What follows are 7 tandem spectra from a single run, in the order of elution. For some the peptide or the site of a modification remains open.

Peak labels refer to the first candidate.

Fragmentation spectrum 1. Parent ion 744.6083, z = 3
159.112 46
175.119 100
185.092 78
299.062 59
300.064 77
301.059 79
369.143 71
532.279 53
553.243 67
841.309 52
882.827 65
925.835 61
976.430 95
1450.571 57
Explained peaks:
159.112: a2
175.119: y1
185.092: int SP
532.279: y4
553.243: y9++
882.827: y15-NH3++
925.835: y16-H3PO4++
976.430: y8
1450.571: y12
Candidate: VSPS[Phospho]TDDDDDEGEEEKNDR
Confidence: 40%
Other contenders: VSPST[Phospho]DDDDDEGEEEKNDR [25%]; VS[Phospho]PSTDDDDDEGEEEKNDR [20%]
Too few site-determining ions to place the modification firmly.
Organism: Caenorhabditis elegans

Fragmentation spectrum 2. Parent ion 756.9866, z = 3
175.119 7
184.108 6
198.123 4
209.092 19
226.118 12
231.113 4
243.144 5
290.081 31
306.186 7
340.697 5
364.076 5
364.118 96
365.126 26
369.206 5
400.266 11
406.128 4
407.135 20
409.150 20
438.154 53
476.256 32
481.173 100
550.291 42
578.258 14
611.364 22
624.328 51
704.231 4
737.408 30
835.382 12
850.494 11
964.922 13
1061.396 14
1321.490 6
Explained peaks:
175.119: y1
226.118: b2-NH3
243.144: b2
306.186: y5++
340.697: y6-H3PO4++
369.206: y7-H3PO4++
400.266: y3
611.364: y5
737.408: y7-H3PO4
835.382: y7
850.494: y8-H3PO4
964.922: y17-H3PO4++
1061.396: b9
1321.490: b11
Candidate: NKSENEEDDMELGS[Phospho]PNPKR
Confidence: 90%
Molecular formula: C87H142N27O40PS | Organism: Caenorhabditis elegans

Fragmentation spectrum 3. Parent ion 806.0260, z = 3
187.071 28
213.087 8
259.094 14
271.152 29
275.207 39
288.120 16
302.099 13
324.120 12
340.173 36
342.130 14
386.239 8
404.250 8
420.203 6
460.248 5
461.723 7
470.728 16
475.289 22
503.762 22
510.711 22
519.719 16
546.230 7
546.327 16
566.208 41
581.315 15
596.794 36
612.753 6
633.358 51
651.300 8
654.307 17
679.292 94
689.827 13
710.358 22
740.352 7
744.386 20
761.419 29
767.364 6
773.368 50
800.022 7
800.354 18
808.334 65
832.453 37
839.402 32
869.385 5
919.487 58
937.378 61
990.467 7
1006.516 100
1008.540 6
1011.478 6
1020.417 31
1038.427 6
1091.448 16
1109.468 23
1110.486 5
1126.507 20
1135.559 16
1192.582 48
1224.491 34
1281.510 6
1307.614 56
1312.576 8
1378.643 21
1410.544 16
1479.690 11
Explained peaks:
187.071: int AD
259.094: int EE
271.152: b2
275.207: y2
288.120: int TAD
302.099: int DGE
340.173: b3-H3PO4
386.239: y3-H2O
404.250: y3
420.203: b8-H3PO4++
460.248: y9++
470.728: b9-H3PO4++
475.289: y4
503.762: y10++
510.711: b9-H2O++
519.719: b9++
546.230: b10-H2O++
546.327: y5
566.208: b5
581.315: b6-H3PO4
596.794: y12++
612.753: b11++
633.358: y6
651.300: a6
654.307: y13++
679.292: b6
689.827: y14++
710.358: b7-H3PO4
740.352: y15++
744.386: y7-NH3
761.419: y7
773.368: parent-H3PO4+++
800.022: parent-H2O+++
800.354: parent-NH3+++
808.334: b7
832.453: y8
839.402: b8-H3PO4
869.385: y17++
919.487: y9
937.378: b8
1006.516: y10
1011.478: b10-H3PO4
1020.417: b9-H2O
1038.427: b9
1091.448: b10-H2O
1109.468: b10
1126.507: b11-H3PO4
1135.559: y11
1192.582: y12
1224.491: b11
1281.510: b12
1307.614: y13
1312.576: b13-H3PO4
1378.643: y14
1410.544: b13
1479.690: y15
Candidate: RNS[Phospho]GAIEETADGESSAQSAAEKK
Confidence: 99%
Molecular formula: C92H155N30O44P | Organism: Caenorhabditis elegans

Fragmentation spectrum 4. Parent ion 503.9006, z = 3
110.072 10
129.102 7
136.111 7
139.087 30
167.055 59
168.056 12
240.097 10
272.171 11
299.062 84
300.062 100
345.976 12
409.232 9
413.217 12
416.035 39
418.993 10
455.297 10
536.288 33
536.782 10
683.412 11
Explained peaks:
110.072: immonium H
272.171: y2
409.232: y3
536.288: y9++
Candidate: SSS[Phospho]PPSDLLHHPR
Confidence: 50%
Other contenders: S[Phospho]SSPPSDLLHHPR [20%]; SS[Phospho]SPPSDLLHHPR [20%]
Too few site-determining ions to place the modification firmly.
Organism: Caenorhabditis elegans

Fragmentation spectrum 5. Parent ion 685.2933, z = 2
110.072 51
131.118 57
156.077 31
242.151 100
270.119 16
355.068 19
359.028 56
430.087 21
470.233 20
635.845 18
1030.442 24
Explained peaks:
110.072: immonium H
156.077: y1
242.151: b2
270.119: y2
470.233: y4
1030.442: y9-H3PO4
Candidate: IQFNS[Phospho]TESLNH
Confidence: 65%
Other contenders: IQFNST[Phospho]ESLNH [20%]
Too few site-determining ions to place the modification firmly.
Organism: Caenorhabditis elegans

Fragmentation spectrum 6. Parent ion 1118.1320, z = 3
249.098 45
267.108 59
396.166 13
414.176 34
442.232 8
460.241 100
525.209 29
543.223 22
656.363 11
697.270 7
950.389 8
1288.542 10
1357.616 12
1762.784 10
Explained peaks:
249.098: b2-H2O
267.108: b2
396.166: b3-H2O
414.176: b3
442.232: y4-H2O
460.241: y4
525.209: b4-H2O
543.223: b4
656.363: y6
697.270: b11++
950.389: y9-NH3
1288.542: y12
1762.784: y17-H3PO4
Candidate: EHFEPEDDQEHVVESQEYSASGS[Phospho]PVPSEK
Confidence: 55%
Other contenders: EHFEPEDDQEHVVESQEYSAS[Phospho]GSPVPSEK [15%]; EHFEPEDDQEHVVESQEYS[Phospho]ASGSPVPSEK [15%]; EHFEPEDDQEHVVESQEY[Phospho]SASGSPVPSEK [5%]
Too few site-determining ions to place the modification firmly.
Organism: Caenorhabditis elegans

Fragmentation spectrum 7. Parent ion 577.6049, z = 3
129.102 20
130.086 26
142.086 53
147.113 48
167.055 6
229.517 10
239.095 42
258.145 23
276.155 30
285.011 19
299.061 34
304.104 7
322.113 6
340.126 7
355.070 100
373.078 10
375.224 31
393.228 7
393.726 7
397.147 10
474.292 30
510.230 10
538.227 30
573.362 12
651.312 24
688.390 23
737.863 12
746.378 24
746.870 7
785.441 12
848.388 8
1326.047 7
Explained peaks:
129.102: y1-H2O
130.086: y1-NH3
142.086: b1
147.113: y1
258.145: y2-H2O
276.155: y2
322.113: int DSH-H2O
340.126: int DSH
375.224: y3
393.228: y7++
393.726: y7++ isotope
397.147: int DSHG
474.292: y4
510.230: a5
538.227: b5
573.362: y5
651.312: b6
688.390: y6
746.378: y14-H3PO4++
785.441: y7
848.388: b8-H3PO4
Candidate: [Acetyl]-VDSHGLQS[Phospho]PDVVVEK
Confidence: 99%
Molecular formula: C71H116N19O29P | Organism: Caenorhabditis elegans

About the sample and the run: Origin (species): Caenorhabditis elegans. Sample conditions: material: whole animals, neuronal proteins labelled by TurboID; genotype: pkc-1(nj3) loss of function; pan-neuronal TurboID; time: young adult; extract: streptavidin-enriched proteins, phosphopeptides. The peptides result from digestion with trypsin. The instrument was Q Exactive HF, and the fragmentation method was HCD.